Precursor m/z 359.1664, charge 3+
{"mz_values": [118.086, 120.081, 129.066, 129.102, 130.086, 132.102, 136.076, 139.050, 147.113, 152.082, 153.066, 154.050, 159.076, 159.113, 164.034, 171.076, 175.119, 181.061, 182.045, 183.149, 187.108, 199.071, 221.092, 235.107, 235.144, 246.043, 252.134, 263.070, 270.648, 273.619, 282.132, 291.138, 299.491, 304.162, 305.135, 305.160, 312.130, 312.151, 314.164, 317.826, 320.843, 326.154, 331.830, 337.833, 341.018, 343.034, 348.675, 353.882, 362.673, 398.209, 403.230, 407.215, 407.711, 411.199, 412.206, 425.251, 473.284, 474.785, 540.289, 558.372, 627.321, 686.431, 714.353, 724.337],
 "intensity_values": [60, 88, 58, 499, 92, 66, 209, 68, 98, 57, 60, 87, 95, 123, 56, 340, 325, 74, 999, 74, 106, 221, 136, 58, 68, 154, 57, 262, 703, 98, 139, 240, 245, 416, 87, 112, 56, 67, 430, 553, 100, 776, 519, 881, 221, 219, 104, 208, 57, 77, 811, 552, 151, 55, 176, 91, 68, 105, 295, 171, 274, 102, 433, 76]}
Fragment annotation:
ion	m/z
y1	175.119
y2	304.162
y3	403.230
y4	540.289
y4²⁺	270.648
y5	627.321
y5²⁺	314.164
y6	714.353
y7²⁺	407.215
b2	263.070
y5-H2O²⁺	305.160
y6-H2O²⁺	348.675
y7-H2O²⁺	398.209
b2-CH4SO	199.071
precursor-CH4SO³⁺	337.833
SSH internal	312.130
VSSH internal	411.199
ID: DM(ox)VSSHVER
Assignment confidence: almost certain, 99%
Competing matches: n/a
Molecular formula: C42H70N14O17S
Error: +0.9 ppm
Intensity explained: 42%
Protein match: AFG2-interacting ribosome maturation factor (AIRIM, Q9NX04)
Protein positions: 100-108
Taxon: Homo sapiens
Precursor neutral mass: 1074.477 Da
Stretches of unproven order: D1-M2

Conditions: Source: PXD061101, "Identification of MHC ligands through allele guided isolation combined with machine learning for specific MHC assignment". Organism of origin: Homo sapiens. No digest: the peptides were measured without adding a protease. Spectra were acquired by HCD fragmentation; the instrument was Q Exactive.